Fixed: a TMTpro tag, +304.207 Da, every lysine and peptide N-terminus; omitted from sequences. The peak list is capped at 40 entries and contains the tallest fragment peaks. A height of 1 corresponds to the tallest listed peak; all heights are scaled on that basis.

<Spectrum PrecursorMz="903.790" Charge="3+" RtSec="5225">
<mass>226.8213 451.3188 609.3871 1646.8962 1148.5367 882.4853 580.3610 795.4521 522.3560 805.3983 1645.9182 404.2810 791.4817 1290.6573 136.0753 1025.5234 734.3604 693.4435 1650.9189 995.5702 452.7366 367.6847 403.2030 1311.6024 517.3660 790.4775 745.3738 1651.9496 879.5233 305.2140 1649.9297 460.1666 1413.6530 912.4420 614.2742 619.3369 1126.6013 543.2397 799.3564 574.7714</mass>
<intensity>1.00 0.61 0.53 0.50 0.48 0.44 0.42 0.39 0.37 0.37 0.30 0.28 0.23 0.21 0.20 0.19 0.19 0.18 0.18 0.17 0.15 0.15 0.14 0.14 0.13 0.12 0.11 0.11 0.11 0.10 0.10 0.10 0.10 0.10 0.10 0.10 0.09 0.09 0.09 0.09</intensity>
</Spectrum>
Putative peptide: EGQDAVEDYIYENWIKE
Est. probability: 99%
PTMs: only the fixed ones | Formula: C110[13C]14H183N23[15N]4O40 | Share of listed intensity explained: 24% | Bond coverage: 8 of 16 | From protein: Probable GTP-binding protein EngB (engB, Q6MPP2) | Protein's organism: Bdellovibrio bacteriovorus | Precursor neutral mass: 2708.348 Da | Residues whose order the peaks leave open: E1-Q3, V6-D8, I10-N13, K16-E17
Fragment matches: 1148.5367 -> b8, 580.3610 -> y2, 805.3983 -> b5, 136.0753 -> Imm-Y, 734.3604 -> b4, 693.4435 -> y3, 1311.6024 -> b9, 879.5233 -> y4, 305.2140 -> tag ion, 619.3369 -> b3

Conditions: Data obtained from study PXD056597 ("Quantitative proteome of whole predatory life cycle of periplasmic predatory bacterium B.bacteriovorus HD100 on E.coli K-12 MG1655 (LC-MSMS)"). The sample comes from Bdellovibrio bacteriovorus HD100. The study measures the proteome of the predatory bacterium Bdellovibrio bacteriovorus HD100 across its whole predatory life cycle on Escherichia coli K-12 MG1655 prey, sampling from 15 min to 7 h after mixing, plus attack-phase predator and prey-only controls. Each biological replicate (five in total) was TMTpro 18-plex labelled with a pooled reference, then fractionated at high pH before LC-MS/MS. Conditions of this sample: strain: HD100 and K-12 MG1655; material: cell pellet; genotype: wild type; medium: Ca/HEPES buffer. The proteins were cleaved with trypsin. Acquisition was done on Orbitrap Fusion Lumos.